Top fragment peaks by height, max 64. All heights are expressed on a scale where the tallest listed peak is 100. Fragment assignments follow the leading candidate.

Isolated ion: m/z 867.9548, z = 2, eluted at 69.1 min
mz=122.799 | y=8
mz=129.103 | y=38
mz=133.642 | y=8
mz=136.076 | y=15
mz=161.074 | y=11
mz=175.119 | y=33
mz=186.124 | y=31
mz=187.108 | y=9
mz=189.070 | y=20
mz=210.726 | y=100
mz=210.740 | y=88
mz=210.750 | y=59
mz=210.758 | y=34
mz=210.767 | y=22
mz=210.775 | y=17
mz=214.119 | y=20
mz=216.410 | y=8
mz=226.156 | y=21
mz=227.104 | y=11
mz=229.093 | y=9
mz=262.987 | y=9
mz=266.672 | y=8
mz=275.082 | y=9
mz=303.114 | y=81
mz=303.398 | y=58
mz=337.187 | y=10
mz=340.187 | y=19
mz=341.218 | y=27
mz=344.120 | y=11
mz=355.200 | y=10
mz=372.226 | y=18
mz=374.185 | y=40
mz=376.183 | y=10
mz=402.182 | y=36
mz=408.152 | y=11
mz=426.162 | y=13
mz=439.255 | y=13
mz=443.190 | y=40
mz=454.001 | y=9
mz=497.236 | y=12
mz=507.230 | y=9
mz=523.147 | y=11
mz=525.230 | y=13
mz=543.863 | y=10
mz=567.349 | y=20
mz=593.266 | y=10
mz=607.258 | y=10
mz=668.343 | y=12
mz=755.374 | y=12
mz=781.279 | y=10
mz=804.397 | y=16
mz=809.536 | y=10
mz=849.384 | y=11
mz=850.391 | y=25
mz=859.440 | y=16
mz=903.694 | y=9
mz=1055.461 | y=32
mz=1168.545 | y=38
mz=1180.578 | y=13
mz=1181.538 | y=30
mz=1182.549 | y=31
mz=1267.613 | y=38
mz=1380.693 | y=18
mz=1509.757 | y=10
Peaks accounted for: 175.119 is y1 +R, 1055.461 is y8, 1168.545 is y9 +I, 1267.613 is y10 +V, 1380.693 is y11 +I, 1509.757 is y12 +E, 755.374 is y12²⁺, 226.156 is b2 +KP, 355.200 is b3 +E, 567.349 is b5 +IV, 337.187 is b3-H2O, 859.440 is p-NH3²⁺, 136.076 is immonium Y
Match: KPEIVISEDEEYKR (strong)
Modifications: none
Molecular formula: C76H123N19O27
Calculated monoisotopic mass: 1733.8836 Da
Neutral mass: 1733.895 Da
Order not fixed by the main ion series: K1-P2, S7-K13

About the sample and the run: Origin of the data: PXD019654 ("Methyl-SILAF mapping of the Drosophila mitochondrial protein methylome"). Source species: Drosophila melanogaster. Protein cleavage by trypsin. Method used for fragmentation: HCD.